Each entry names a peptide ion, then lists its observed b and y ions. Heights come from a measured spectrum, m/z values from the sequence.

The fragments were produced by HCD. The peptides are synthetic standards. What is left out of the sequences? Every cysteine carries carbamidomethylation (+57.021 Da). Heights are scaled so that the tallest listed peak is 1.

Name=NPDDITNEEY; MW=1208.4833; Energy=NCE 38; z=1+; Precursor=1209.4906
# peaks
picco 182.081 int. 0.080 (y1)
picco 212.103 int. 0.290 (b2)
picco 327.130 int. 0.150 (b3)
picco 442.157 int. 1.000 (b4)
picco 555.241 int. 0.100 (b5)
picco 656.289 int. 0.050 (b6)
$$$$

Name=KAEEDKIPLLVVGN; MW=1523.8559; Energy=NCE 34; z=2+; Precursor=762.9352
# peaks
picco 133.061 int. 0.550 (y1)
picco 190.082 int. 0.660 (y2)
picco 200.139 int. 0.120 (b2)
picco 289.151 int. 0.510 (y3)
picco 329.182 int. 0.100 (b3)
picco 388.219 int. 0.110 (y4)
picco 456.245 int. 0.110 (b8++)
picco 458.225 int. 0.090 (b4)
picco 501.303 int. 0.030 (y5)
picco 512.787 int. 0.410 (b9++)
picco 569.329 int. 0.730 (b10++)
picco 573.251 int. 0.370 (b5)
picco 618.864 int. 0.800 (b11++)
picco 668.398 int. 0.120 (b12++)
picco 696.909 int. 0.030 (b13++)
picco 701.346 int. 0.420 (b6)
picco 711.440 int. 0.190 (y7)
picco 814.430 int. 1.000 (b7)
picco 1024.567 int. 0.200 (b9)
picco 1137.651 int. 0.280 (b10)
picco 1236.720 int. 0.270 (b11)
picco 1325.731 int. 0.030 (y12)
$$$$

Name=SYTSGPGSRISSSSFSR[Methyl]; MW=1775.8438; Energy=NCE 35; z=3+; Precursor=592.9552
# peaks
picco 189.135 int. 0.050 (y1)
picco 251.103 int. 0.180 (b2)
picco 352.150 int. 0.040 (b3)
picco 510.267 int. 0.010 (y4)
picco 520.778 int. 0.010 (y9++)
picco 564.294 int. 0.020 (y10++)
picco 592.805 int. 0.110 (y11++)
picco 597.299 int. 0.010 (y5)
picco 641.331 int. 0.410 (y12++)
picco 669.842 int. 0.450 (y13++)
picco 684.331 int. 0.010 (y6)
picco 713.358 int. 0.650 (y14++)
picco 763.882 int. 1.000 (y15++)
picco 771.363 int. 0.040 (y7)
picco 845.413 int. 0.010 (y16++)
picco 884.447 int. 0.030 (y8)
$$$$

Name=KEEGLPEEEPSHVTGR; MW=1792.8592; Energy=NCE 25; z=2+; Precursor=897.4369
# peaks
picco 175.119 int. 0.010 (y1)
picco 232.140 int. 0.020 (y2)
picco 258.145 int. 0.010 (b2)
picco 333.188 int. 0.050 (y3)
picco 387.187 int. 0.070 (b3)
picco 432.257 int. 0.040 (y4)
picco 444.209 int. 0.030 (b4)
picco 557.293 int. 0.630 (b5)
picco 619.294 int. 0.070 (y11++)
picco 704.347 int. 0.030 (y13++)
picco 753.400 int. 0.170 (y7)
picco 768.868 int. 0.130 (y14++)
picco 783.388 int. 0.040 (b7)
picco 833.389 int. 0.150 (y15++)
picco 882.443 int. 0.080 (y8)
picco 912.431 int. 0.050 (b8)
picco 1011.485 int. 0.060 (y9)
picco 1041.474 int. 0.120 (b9)
picco 1140.528 int. 0.020 (y10)
picco 1237.581 int. 1.000 (y11)
picco 1350.665 int. 0.030 (y12)
picco 1407.686 int. 0.090 (y13)
picco 1461.686 int. 0.050 (b13)
picco 1536.729 int. 0.040 (y14)
picco 1665.771 int. 0.020 (y15)
$$$$

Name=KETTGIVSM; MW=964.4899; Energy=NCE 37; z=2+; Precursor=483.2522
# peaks
picco 150.058 int. 1.000 (y1)
picco 237.090 int. 0.960 (y2)
picco 258.145 int. 0.120 (b2)
picco 336.159 int. 0.020 (y3)
picco 359.193 int. 0.080 (b3)
picco 460.240 int. 0.030 (b4)
picco 517.262 int. 0.190 (b5)
picco 630.346 int. 0.490 (b6)
picco 729.414 int. 0.140 (b7)
picco 816.446 int. 0.020 (b8)
$$$$

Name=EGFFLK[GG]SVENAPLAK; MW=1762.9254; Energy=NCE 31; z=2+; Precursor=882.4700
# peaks
picco 147.113 int. 0.090 (y1)
picco 187.071 int. 0.110 (b2)
picco 218.150 int. 0.190 (y2)
picco 331.234 int. 0.050 (y3)
picco 334.140 int. 0.370 (b3)
picco 428.287 int. 0.730 (y4)
picco 481.208 int. 0.140 (b4)
picco 499.324 int. 0.180 (y5)
picco 576.290 int. 0.090 (b9++)
picco 585.828 int. 0.140 (y10++)
picco 594.292 int. 0.090 (b5)
picco 613.367 int. 0.190 (y6)
picco 642.370 int. 0.120 (y11++)
picco 715.904 int. 0.110 (y12++)
picco 742.409 int. 0.290 (y7)
picco 789.438 int. 0.030 (y13++)
picco 809.417 int. 0.020 (b14++)
picco 836.430 int. 0.160 (b6)
picco 841.478 int. 0.210 (y8)
picco 923.462 int. 0.030 (b7)
picco 928.510 int. 1.000 (y9)
picco 1022.531 int. 0.020 (b8)
picco 1151.573 int. 0.010 (b9)
picco 1170.648 int. 0.460 (y10)
picco 1283.732 int. 0.160 (y11)
picco 1336.653 int. 0.030 (b11)
picco 1430.800 int. 0.040 (y12)
$$$$

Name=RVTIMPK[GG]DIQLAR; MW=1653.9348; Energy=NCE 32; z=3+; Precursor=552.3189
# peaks
picco 175.119 int. 0.150 (y1)
picco 246.156 int. 0.070 (y2)
picco 357.224 int. 0.070 (b3)
picco 359.240 int. 0.130 (y3)
picco 470.309 int. 0.520 (b4)
picco 470.773 int. 0.060 (b7++)
picco 487.299 int. 0.270 (y4)
picco 527.804 int. 0.860 (y8++)
picco 593.324 int. 0.050 (y9++)
picco 600.383 int. 0.290 (y5)
picco 601.349 int. 1.000 (b5)
picco 698.402 int. 0.040 (b6)
picco 715.410 int. 1.000 (y6)
picco 940.540 int. 0.040 (b7)
picco 957.548 int. 0.160 (y7)
picco 1054.600 int. 0.290 (y8)
$$$$

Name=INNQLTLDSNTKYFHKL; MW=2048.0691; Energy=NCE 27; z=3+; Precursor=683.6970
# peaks
picco 132.102 int. 0.050 (y1)
picco 228.134 int. 0.400 (b2)
picco 260.197 int. 0.310 (y2)
picco 342.177 int. 0.120 (b3)
picco 397.256 int. 0.130 (y3)
picco 470.236 int. 0.140 (b4)
picco 525.790 int. 0.020 (y8++)
picco 544.324 int. 0.080 (y4)
picco 569.306 int. 0.170 (y9++)
picco 583.320 int. 0.050 (b5)
picco 626.820 int. 0.210 (y10++)
picco 683.362 int. 1.000 (y11++)
picco 707.388 int. 0.120 (y5)
picco 733.886 int. 0.710 (y12++)
picco 790.428 int. 0.570 (y13++)
picco 835.482 int. 0.040 (y6)
picco 854.457 int. 0.160 (y14++)
picco 895.447 int. 0.030 (b15++)
picco 911.478 int. 0.500 (y15++)
picco 912.479 int. 0.130 (b8)
picco 936.530 int. 0.030 (y7)
picco 959.495 int. 0.030 (b16++)
picco 968.500 int. 0.310 (y16++)
picco 1050.573 int. 0.030 (y8)
picco 1137.605 int. 0.080 (y9)
picco 1252.632 int. 0.100 (y10)
picco 1365.716 int. 0.060 (y11)
picco 1466.764 int. 0.080 (y12)
picco 1579.848 int. 0.030 (y13)
$$$$

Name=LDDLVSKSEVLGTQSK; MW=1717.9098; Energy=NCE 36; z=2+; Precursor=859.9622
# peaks
picco 147.113 int. 0.060 (y1)
picco 229.118 int. 0.200 (b2)
picco 234.145 int. 0.140 (y2)
picco 344.145 int. 1.000 (b3)
picco 362.203 int. 0.050 (y3)
picco 457.229 int. 0.150 (b4)
picco 463.251 int. 0.080 (y4)
picco 520.273 int. 0.220 (y5)
picco 556.298 int. 0.050 (b5)
picco 633.357 int. 0.190 (y6)
picco 643.330 int. 0.020 (b6)
picco 732.425 int. 0.110 (y7)
picco 803.420 int. 0.020 (y15++)
picco 858.457 int. 0.020 (b8)
picco 861.468 int. 0.050 (y8)
picco 948.500 int. 0.200 (y9)
picco 1076.595 int. 0.060 (y10)
picco 1163.627 int. 0.240 (y11)
picco 1262.695 int. 0.060 (y12)
$$$$

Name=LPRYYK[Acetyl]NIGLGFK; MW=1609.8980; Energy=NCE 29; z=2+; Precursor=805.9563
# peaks
picco 147.113 int. 0.600 (y1)
picco 294.181 int. 0.580 (y2)
picco 351.203 int. 1.000 (y3)
picco 367.245 int. 0.160 (b3)
picco 464.287 int. 0.280 (y4)
picco 489.264 int. 0.170 (b7++)
picco 521.308 int. 0.850 (y5)
picco 545.806 int. 0.080 (b8++)
picco 574.317 int. 0.280 (b9++)
picco 634.392 int. 0.250 (y6)
picco 659.369 int. 0.220 (b11++)
picco 693.372 int. 0.080 (b5)
picco 700.888 int. 0.150 (y11++)
picco 748.435 int. 0.160 (y7)
picco 749.414 int. 0.330 (y12++)
picco 863.477 int. 0.240 (b6)
picco 918.541 int. 0.060 (y8)
picco 977.520 int. 0.410 (b7)
picco 1090.604 int. 0.520 (b8)
picco 1147.626 int. 0.580 (b9)
picco 1244.667 int. 0.080 (y10)
picco 1260.710 int. 0.730 (b10)
picco 1317.731 int. 0.640 (b11)
picco 1464.800 int. 0.260 (b12)
$$$$

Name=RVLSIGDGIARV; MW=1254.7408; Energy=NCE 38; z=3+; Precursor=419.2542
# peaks
picco 118.086 int. 0.020 (y1)
picco 256.177 int. 0.130 (b2)
picco 274.187 int. 0.060 (y2)
picco 345.224 int. 0.720 (y3)
picco 369.261 int. 0.220 (b3)
picco 456.293 int. 1.000 (b4)
picco 458.309 int. 0.130 (y4)
picco 515.330 int. 0.550 (y5)
picco 569.377 int. 0.080 (b5)
picco 626.398 int. 0.110 (b6)
picco 630.357 int. 0.110 (y6)
picco 687.378 int. 0.310 (y7)
picco 741.425 int. 0.140 (b7)
picco 798.447 int. 0.090 (b8)
$$$$

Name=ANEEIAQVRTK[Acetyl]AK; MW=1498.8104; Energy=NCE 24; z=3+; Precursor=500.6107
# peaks
picco 186.087 int. 0.210 (b2)
picco 315.130 int. 0.050 (b3)
picco 372.740 int. 0.020 (y6++)
picco 436.769 int. 0.060 (y7++)
picco 444.173 int. 0.030 (b4)
picco 472.288 int. 0.580 (y8++)
picco 528.830 int. 0.740 (y9++)
picco 557.257 int. 0.010 (b5)
picco 593.351 int. 0.530 (y10++)
picco 657.872 int. 1.000 (y11++)
picco 714.894 int. 0.110 (y12++)
$$$$

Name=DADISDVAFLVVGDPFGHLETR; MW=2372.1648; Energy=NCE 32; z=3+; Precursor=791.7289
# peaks
picco 175.119 int. 0.090 (y1)
picco 187.071 int. 0.430 (b2)
picco 276.167 int. 0.160 (y2)
picco 302.098 int. 0.940 (b3)
picco 405.209 int. 0.060 (y3)
picco 415.182 int. 0.080 (b4)
picco 478.751 int. 0.180 (y8++)
picco 502.214 int. 0.130 (b5)
picco 518.293 int. 0.070 (y4)
picco 564.775 int. 0.120 (y10++)
picco 614.309 int. 0.100 (y11++)
picco 655.352 int. 0.070 (y5)
picco 663.844 int. 0.100 (y12++)
picco 712.374 int. 0.110 (y6)
picco 716.310 int. 0.040 (b7)
picco 720.386 int. 0.090 (y13++)
picco 829.438 int. 0.120 (y15++)
picco 878.973 int. 0.050 (y16++)
picco 936.486 int. 0.030 (y17++)
picco 956.495 int. 1.000 (y8)
picco 980.002 int. 0.060 (y18++)
picco 1071.522 int. 0.120 (y9)
picco 1128.543 int. 0.560 (y10)
picco 1227.612 int. 0.520 (y11)
picco 1326.680 int. 0.260 (y12)
picco 1439.764 int. 0.150 (y13)
picco 1586.833 int. 0.040 (y14)
picco 1657.870 int. 0.040 (y15)
$$$$